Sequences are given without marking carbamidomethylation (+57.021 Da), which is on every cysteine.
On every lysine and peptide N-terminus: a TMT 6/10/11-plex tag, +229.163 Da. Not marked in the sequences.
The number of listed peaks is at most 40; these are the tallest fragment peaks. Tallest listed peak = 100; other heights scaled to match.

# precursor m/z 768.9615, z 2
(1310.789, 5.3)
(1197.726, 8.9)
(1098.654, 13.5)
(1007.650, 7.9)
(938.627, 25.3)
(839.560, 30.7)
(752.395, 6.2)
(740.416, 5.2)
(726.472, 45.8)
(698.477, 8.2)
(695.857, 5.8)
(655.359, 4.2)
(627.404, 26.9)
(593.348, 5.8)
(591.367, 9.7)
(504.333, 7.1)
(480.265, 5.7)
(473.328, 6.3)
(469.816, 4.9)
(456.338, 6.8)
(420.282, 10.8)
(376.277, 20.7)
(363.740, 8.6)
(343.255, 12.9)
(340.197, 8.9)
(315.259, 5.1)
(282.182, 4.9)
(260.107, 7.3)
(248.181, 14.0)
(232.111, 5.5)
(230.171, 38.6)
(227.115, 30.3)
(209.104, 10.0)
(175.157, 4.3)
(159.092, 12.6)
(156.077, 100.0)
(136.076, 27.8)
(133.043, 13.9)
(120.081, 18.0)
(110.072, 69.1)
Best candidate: LLGNVLVCVLAH
Confidence: 0.99
Competing matches: none in contention
Modified residues: only the fixed ones
Precursor mass error: +1.6 ppm
Share of listed intensity explained: 71%
Cleavages seen: 10 of 11
Observed mass: 1535.908 Da
Cleavage: one end was not made by the enzyme
Explained peaks: 110.072 imm H, 133.043 imm C(cam), 156.077 y_1, 209.104 y_2-H2O, 227.115 y_2, 230.171 whole tag, 232.111 internal VC-CO, 260.107 internal VC, 315.259 a_1, 340.197 y_3, 343.255 b_1, 456.338 b_2, 627.404 b_4, 698.477 a_5, 726.472 b_5, 839.560 b_6, 938.627 b_7, 1098.654 b_8, 1197.726 b_9

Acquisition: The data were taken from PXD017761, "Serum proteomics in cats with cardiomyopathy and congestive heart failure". The sample analysed here came from Felis catus. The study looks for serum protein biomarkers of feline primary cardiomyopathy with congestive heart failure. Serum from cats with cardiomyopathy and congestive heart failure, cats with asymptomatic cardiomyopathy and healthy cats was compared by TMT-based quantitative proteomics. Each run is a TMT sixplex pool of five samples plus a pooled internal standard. Sample details: material: serum. The digestion used trypsin. MS used: Q Exactive.